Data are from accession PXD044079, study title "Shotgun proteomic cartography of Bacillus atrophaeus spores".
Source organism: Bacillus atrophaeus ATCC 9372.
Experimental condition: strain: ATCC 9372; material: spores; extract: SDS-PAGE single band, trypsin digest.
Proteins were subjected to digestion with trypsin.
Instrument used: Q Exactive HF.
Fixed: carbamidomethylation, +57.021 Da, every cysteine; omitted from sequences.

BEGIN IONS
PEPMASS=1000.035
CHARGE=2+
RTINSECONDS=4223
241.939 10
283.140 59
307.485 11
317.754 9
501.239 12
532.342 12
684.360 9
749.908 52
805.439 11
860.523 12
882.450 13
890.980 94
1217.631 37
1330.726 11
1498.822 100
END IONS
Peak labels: 532.342 = y5; 860.523 = y8 +SQI; 1217.631 = y11 +NQD; 1330.726 = y12 +I; 1498.822 = y14 +PA; 749.908 = y14²⁺; 890.980 = y17²⁺ +PGQ; 501.239 = b5; 805.439 = y15-NH3²⁺; 882.450 = y17-NH3²⁺; 283.140 = internal PGQ
Possible sequences:
#1 AFPGQPAINQDSQISGLKK: probable
PTMs: none | Molecular formula: C88H143N25O28 | Theoretical neutral mass: 1998.0534 Da | Cleavages seen: 6 of 18 | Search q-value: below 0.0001 | Species: Bacillus atrophaeus | Neutral mass: 1998.055 Da